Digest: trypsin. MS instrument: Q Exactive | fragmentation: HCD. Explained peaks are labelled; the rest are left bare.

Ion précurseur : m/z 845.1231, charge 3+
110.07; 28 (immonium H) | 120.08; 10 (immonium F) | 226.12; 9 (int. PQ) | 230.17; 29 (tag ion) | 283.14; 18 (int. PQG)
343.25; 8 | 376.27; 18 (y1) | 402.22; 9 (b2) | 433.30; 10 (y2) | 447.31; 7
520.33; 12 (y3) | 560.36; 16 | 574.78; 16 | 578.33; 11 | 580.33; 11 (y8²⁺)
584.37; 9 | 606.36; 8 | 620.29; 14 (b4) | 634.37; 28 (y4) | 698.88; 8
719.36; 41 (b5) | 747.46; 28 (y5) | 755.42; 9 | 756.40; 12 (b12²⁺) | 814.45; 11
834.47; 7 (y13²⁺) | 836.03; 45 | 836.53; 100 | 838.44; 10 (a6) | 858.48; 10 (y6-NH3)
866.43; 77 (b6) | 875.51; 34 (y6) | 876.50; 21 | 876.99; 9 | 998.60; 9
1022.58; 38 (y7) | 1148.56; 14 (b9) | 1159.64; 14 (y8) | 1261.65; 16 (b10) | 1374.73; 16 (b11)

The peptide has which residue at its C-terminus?
K, lysine.

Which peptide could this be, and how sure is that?
(+229.16)-GDSMVFPQGLLHFQLNSGK(+229.16) [high, 99%]

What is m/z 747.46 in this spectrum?
The signal at m/z 747.46 is annotated y5: the last 5 residues (LNSGK), charge 1+.

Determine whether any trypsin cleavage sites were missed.
Missed sites: 0.

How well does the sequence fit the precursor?
From the calculated m/z, 845.1261, an error of -3.5 ppm follows.